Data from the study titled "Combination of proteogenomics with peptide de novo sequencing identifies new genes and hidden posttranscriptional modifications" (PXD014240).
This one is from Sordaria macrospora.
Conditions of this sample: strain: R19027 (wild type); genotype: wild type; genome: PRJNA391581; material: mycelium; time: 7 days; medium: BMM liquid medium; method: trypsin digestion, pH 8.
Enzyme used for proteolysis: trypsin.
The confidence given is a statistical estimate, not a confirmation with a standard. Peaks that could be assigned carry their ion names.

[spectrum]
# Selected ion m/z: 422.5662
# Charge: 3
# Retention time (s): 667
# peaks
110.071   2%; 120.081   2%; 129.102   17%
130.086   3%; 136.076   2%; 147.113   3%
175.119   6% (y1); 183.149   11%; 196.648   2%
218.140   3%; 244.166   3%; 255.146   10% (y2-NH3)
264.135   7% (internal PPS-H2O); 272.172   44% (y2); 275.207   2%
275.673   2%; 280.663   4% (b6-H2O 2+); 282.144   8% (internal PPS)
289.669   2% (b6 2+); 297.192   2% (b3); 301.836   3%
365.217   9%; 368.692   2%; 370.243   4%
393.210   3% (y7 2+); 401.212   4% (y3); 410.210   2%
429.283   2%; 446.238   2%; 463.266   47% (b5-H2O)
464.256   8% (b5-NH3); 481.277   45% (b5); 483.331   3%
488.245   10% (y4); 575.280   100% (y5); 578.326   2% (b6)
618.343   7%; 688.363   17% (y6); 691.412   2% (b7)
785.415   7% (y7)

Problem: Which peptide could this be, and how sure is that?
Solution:
  KAPPSPISSEPR: 0.99

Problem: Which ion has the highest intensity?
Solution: m/z: 575.280 | Ion: y5 | Description: the last 5 residues (SSEPR), charge 1+